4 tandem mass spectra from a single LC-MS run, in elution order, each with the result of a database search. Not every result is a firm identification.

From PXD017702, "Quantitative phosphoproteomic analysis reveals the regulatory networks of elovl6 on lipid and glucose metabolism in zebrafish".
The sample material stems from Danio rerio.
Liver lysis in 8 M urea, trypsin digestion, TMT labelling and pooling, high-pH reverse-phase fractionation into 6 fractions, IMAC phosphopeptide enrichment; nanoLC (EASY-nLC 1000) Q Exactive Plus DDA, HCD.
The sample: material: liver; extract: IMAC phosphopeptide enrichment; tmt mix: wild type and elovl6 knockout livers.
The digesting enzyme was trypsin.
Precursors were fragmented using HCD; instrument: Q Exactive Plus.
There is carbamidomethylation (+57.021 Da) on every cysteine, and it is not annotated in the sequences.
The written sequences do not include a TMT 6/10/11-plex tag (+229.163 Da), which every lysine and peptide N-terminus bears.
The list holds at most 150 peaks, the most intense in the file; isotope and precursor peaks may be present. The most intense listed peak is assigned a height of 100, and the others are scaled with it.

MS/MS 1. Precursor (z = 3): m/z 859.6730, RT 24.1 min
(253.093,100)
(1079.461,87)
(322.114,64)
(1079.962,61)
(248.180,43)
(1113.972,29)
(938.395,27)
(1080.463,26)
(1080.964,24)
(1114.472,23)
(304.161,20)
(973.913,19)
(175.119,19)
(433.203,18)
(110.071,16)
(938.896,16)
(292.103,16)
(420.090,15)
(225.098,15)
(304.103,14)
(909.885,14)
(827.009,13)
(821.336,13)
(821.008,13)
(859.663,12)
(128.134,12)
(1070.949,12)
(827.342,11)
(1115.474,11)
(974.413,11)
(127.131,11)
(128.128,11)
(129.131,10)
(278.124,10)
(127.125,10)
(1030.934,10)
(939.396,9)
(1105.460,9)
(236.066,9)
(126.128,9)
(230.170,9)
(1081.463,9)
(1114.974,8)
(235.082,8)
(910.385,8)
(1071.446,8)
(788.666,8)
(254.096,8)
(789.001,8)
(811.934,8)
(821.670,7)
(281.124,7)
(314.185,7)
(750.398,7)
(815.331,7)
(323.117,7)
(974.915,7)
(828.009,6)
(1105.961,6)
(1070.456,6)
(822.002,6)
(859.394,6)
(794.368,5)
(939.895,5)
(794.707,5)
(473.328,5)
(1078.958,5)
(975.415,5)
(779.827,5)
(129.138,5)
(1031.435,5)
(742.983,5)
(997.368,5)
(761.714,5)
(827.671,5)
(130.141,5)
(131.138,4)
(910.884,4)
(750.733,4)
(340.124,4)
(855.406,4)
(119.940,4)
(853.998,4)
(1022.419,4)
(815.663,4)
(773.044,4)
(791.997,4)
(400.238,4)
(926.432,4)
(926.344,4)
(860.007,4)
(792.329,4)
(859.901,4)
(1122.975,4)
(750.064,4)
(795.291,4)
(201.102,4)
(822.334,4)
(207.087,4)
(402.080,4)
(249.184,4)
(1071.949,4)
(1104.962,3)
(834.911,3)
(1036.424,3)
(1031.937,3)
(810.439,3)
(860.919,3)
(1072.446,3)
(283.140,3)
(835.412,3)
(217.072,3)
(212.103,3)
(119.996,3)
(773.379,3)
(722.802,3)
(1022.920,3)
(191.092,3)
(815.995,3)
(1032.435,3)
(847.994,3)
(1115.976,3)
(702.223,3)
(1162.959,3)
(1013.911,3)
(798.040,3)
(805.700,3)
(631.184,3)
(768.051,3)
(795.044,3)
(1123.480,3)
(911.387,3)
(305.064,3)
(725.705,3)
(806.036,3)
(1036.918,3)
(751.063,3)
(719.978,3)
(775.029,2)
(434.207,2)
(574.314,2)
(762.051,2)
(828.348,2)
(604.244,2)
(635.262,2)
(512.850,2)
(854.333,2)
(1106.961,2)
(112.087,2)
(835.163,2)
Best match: DHSPNAGPYNS[Phospho]MAMCSDEER
Estimated confidence: 0.40
Other contenders: DHS[Phospho]PNAGPYNSMAMCSDEER (confidence 0.25); DHSPNAGPY[Phospho]NSMAMCSDEER (confidence 0.20)
The doubt is over which residue is modified.
Fragment annotation for the first candidate: 110.071 immonium H, 112.087 immonium R-NH3, 126.128 reporter ion, 127.125 reporter ion, 127.131 reporter ion, 128.128 reporter ion, 128.134 reporter ion, 129.131 reporter ion, 129.138 reporter ion, 130.141 reporter ion, 131.138 reporter ion, 175.119 y1, 230.170 cleaved tag, 304.161 y2, 433.203 y3, 434.207 y3+i, 635.262 y5, 795.291 y6, 827.009 parent-H3PO4³⁺, 827.342 parent-H3PO4³⁺+i, 827.671 parent-H3PO4³⁺+2i, 828.009 parent-H3PO4³⁺+3i, 853.998 parent-NH3³⁺, 854.333 parent-NH3³⁺+i, 997.368 y8

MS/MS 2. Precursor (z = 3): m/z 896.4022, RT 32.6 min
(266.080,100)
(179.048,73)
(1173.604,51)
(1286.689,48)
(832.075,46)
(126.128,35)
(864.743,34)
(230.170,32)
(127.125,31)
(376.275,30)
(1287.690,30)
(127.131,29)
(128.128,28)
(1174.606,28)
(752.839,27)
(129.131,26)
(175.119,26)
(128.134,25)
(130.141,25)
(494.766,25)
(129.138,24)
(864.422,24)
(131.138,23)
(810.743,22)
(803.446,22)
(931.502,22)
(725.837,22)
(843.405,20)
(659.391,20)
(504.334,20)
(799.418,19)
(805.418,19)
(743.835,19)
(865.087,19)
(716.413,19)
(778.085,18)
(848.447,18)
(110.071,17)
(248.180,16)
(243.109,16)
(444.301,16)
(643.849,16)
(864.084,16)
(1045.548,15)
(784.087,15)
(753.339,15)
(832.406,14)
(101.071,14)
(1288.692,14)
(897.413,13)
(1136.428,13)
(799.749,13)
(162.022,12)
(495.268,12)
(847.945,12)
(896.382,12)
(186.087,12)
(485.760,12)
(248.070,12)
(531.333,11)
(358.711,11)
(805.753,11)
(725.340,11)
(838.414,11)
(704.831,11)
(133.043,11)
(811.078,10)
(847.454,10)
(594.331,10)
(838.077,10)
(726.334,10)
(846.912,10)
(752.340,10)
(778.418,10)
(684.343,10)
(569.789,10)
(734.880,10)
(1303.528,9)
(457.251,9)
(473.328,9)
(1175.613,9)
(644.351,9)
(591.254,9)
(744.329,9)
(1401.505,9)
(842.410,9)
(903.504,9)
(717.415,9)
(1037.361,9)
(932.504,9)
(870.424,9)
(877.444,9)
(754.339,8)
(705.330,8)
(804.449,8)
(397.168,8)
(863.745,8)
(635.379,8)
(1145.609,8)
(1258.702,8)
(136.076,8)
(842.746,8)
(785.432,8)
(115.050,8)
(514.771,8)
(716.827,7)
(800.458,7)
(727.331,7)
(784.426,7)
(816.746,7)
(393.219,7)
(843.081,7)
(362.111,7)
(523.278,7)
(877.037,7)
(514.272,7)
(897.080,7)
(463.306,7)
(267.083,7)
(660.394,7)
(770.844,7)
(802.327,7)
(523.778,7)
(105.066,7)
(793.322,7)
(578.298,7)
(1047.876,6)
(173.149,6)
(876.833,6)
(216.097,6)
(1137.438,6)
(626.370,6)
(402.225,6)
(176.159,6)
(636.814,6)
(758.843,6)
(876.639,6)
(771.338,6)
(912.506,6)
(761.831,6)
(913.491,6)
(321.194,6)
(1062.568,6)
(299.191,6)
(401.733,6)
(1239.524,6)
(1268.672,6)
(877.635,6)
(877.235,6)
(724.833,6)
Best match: TLSQGSQGGQLPPS[Phospho]PSNTM[Oxidation]EVSC
Estimated confidence: 0.75
Other contenders: TLSQGSQGGQLPPSPS[Phospho]NTM[Oxidation]EVSC (confidence 0.15); TLSQGSQGGQLPPSPSNT[Phospho]M[Oxidation]EVSC (confidence 0.05)
The doubt is over which residue is modified.
Fragment annotation for the first candidate: 101.071 immonium Q, 126.128 reporter ion, 127.125 reporter ion, 127.131 reporter ion, 128.128 reporter ion, 128.134 reporter ion, 129.131 reporter ion, 129.138 reporter ion, 130.141 reporter ion, 131.138 reporter ion, 133.043 immonium C(cam), 179.048 y1, 230.170 cleaved tag, 243.109 internal QGG, 248.070 y2-H2O, 266.080 y2, 267.083 y2+i, 362.111 internal PPS[Phospho], 444.301 b2, 531.333 b3, 659.391 b4, 660.394 b4+i, 716.413 b5, 717.415 b5+i, 785.432 b6-H2O, 803.446 b6, 804.449 b6+i, 863.745 parent-H3PO4³⁺, 864.084 parent-H3PO4³⁺+i, 864.422 parent-H3PO4³⁺+2i, 903.504 a7, 913.491 b7-H2O, 931.502 b7, 932.504 b7+i, 1045.548 b9, 1145.609 a10, 1173.604 b10, 1174.606 b10+i, 1175.613 b10+2i, 1258.702 a11, 1268.672 b11-H2O, 1286.689 b11, 1287.690 b11+i, 1288.692 b11+2i, 1303.528 y12-H3PO4, 1401.505 y12

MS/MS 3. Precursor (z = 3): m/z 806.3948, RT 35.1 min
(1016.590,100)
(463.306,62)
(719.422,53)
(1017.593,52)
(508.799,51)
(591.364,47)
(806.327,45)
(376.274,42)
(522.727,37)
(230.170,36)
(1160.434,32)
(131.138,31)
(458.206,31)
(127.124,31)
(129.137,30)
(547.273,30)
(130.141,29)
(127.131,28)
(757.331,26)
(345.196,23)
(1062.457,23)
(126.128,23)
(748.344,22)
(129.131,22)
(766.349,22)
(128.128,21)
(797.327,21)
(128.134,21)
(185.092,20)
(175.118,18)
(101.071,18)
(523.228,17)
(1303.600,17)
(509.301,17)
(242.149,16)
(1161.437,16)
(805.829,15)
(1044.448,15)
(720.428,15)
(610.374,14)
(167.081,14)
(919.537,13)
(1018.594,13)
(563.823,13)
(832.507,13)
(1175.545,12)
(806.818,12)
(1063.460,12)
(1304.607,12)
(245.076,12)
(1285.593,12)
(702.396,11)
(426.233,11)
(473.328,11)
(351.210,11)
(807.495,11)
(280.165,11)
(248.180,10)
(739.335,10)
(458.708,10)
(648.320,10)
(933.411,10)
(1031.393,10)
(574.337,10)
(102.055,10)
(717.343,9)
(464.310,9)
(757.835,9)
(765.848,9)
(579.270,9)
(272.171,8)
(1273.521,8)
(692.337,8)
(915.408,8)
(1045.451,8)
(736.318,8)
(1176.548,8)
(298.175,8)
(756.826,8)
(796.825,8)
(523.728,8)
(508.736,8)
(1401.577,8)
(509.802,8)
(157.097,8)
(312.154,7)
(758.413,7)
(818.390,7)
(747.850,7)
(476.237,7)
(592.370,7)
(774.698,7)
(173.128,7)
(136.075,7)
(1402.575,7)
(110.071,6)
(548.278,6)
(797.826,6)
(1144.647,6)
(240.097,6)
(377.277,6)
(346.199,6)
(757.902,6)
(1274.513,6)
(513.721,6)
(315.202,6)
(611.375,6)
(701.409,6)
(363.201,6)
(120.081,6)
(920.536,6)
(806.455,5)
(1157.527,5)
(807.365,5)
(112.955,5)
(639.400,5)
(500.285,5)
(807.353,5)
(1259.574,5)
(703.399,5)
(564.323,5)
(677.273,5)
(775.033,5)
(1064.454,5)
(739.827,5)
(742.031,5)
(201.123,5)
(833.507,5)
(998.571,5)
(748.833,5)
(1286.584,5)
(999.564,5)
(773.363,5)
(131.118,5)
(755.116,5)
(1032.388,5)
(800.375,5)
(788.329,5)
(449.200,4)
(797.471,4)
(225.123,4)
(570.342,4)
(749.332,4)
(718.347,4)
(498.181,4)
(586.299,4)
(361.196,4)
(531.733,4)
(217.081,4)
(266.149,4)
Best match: DMATS[Phospho]TDELQPSIQQSK
Estimated confidence: 0.85
Other contenders: DMATST[Phospho]DELQPSIQQSK (confidence 0.10)
The doubt is over which residue is modified.
Order taken from the database: S5-D7
Fragment annotation for the first candidate: 101.071 immonium Q, 102.055 immonium E, 126.128 reporter ion, 127.124 reporter ion, 127.131 reporter ion, 128.128 reporter ion, 128.134 reporter ion, 129.131 reporter ion, 129.137 reporter ion, 130.141 reporter ion, 131.138 reporter ion, 157.097 internal PS-CO, 167.081 internal PS-H2O, 173.128 internal SI-CO, 185.092 internal PS, 201.123 internal SI, 217.081 internal TD, 230.170 cleaved tag, 242.149 internal LQ, 245.076 internal DE, 280.165 internal PSI-H2O, 298.175 internal PSI, 345.196 b1, 346.199 b1+i, 351.210 y4-H2O²⁺, 376.274 y1, 377.277 y1+i, 426.233 internal LQPS, 463.306 y2, 464.310 y2+i, 476.237 b2, 500.285 y7-NH3²⁺, 508.799 y7²⁺, 509.301 y7²⁺+i, 509.802 y7²⁺+2i, 547.273 b3, 548.278 b3+i, 563.823 y8-H2O²⁺, 564.323 y8-H2O²⁺+i, 574.337 y3-NH3, 591.364 y3, 592.370 y3+i, 648.320 b4, 701.409 y4-H2O, 702.396 y4-NH3, 703.399 y4-NH3+i, 717.343 b5-H3PO4, 718.347 b5-H3PO4+i, 719.422 y4, 720.428 y4+i, 818.390 b6-H3PO4, 832.507 y5, 833.507 y5+i, 919.537 y6, 920.536 y6+i, 933.411 b7-H3PO4, 998.571 y7-H2O, 1016.590 y7, 1017.593 y7+i, 1018.594 y7+2i, 1031.393 b7, 1032.388 b7+i, 1062.457 b8-H3PO4, 1063.460 b8-H3PO4+i, 1064.454 b8-H3PO4+2i, 1144.647 y8, 1160.434 b8, 1161.437 b8+i, 1175.545 b9-H3PO4, 1176.548 b9-H3PO4+i, 1273.521 b9, 1303.600 b10-H3PO4, 1304.607 b10-H3PO4+i, 1401.577 b10, 1402.575 b10+i

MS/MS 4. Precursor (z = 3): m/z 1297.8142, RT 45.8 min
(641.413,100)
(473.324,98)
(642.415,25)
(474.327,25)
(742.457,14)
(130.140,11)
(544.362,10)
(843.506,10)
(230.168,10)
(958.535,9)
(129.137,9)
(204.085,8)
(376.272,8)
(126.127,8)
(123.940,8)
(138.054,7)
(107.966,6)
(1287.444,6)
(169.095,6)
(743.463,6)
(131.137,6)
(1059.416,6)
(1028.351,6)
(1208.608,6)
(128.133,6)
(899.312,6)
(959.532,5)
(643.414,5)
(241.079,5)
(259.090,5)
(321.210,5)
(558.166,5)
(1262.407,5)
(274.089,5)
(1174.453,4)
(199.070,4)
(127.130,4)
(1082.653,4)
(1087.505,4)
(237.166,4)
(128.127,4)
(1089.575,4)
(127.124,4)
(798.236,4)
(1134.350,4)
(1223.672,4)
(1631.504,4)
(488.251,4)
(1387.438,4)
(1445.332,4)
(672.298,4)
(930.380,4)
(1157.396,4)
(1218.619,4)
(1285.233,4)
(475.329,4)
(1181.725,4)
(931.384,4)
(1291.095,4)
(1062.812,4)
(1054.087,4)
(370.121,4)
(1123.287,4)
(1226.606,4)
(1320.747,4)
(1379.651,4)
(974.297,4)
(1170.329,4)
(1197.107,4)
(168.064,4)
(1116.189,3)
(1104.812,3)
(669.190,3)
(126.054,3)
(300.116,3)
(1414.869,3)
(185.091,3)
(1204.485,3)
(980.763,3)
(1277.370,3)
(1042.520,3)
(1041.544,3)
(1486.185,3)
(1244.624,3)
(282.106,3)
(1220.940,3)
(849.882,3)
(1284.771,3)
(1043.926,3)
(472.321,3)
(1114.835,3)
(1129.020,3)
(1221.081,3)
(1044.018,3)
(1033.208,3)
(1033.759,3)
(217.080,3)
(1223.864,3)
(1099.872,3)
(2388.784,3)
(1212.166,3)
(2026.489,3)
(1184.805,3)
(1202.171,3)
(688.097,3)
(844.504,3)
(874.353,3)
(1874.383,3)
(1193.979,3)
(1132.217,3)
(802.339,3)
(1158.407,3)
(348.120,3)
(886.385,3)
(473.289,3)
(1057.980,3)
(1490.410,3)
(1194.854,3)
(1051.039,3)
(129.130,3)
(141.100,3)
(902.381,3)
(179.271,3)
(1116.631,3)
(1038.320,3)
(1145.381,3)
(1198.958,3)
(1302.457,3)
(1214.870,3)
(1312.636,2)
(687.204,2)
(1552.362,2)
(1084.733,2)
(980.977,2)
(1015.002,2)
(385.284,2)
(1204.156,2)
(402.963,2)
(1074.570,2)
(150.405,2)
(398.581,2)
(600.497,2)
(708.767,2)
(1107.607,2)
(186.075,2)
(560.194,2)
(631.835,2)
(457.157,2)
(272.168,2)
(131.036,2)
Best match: EES[Phospho]DEEEDDDEEEDDS[Phospho]EEEEMDTTPAPK
Estimated confidence: 0.99
Order taken from the database: E1-E2, S3-E5, D10-E11, E12-E19
Fragment annotation: 126.127 reporter ion, 127.124 reporter ion, 127.130 reporter ion, 128.127 reporter ion, 128.133 reporter ion, 129.130 reporter ion, 129.137 reporter ion, 130.140 reporter ion, 131.137 reporter ion, 141.100 internal PA-CO, 169.095 internal PA, 199.070 internal DT-H2O, 217.080 internal DT, 230.168 cleaved tag, 237.166 y2²⁺, 241.079 internal EE-H2O, 259.090 internal EE, 321.210 y4²⁺, 348.120 internal MDT, 376.272 y1, 473.324 y2, 474.327 y2+i, 475.329 y2+2i, 488.251 b2, 544.362 y3, 641.413 y4, 642.415 y4+i, 643.414 y4+2i, 672.298 b4-H3PO4, 742.457 y5, 743.463 y5+i, 843.506 y6, 844.504 y6+i, 899.312 b5, 930.380 b6-H3PO4, 931.384 b6-H3PO4+i, 958.535 y7, 959.532 y7+i, 1028.351 b6, 1059.416 b7-H3PO4, 1089.575 y8, 1157.396 b7, 1158.407 b7+i, 1174.453 b8-H3PO4, 1218.619 y9, 1387.438 b9, 1631.504 b11